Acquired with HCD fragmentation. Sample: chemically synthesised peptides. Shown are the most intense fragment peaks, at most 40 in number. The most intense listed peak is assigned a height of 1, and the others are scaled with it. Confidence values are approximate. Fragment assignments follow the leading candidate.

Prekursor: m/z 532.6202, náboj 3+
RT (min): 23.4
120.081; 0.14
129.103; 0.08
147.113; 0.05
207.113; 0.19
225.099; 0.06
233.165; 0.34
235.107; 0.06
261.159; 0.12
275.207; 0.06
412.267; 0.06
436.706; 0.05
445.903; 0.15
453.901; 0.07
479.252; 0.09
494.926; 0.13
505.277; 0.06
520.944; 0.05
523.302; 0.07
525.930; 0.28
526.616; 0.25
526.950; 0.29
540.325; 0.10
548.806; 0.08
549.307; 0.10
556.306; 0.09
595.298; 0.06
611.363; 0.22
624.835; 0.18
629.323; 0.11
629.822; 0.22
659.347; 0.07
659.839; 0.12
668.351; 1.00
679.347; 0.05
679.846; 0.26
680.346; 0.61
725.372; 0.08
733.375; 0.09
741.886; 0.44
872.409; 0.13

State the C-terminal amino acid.
K, that is, lysine.

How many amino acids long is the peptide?
Its length is 13 residues.

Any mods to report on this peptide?
Yes, specifically carbamidomethylation on C6.

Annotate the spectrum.
668.35 is y11^2+, 741.89 is y12^2+, 233.17 is a2, 526.95 is parent-NH3^3+, 526.62 is parent-H2O^3+, 611.36 is y5, 207.11 is internal FS-CO, 624.84 is y10^2+, 445.90 is y11^3+, 120.08 is immonium F, 494.93 is y12^3+, 872.41 is b7, 261.16 is b2, 659.84 is y11-NH3^2+, 540.33 is y4, 556.31 is y9^2+, 733.38 is y12-NH3^2+, 725.37 is b12^2+, 129.10 is y1-H2O, 523.30 is y4-NH3, 659.35 is y11-H2O^2+, 235.11 is internal FS, 412.27 is y3, 225.10 is internal SH, 275.21 is y2, 436.71 is b7^2+, 147.11 is y1

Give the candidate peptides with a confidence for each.
LFSHLC(cam)NLAQHKK [0.99]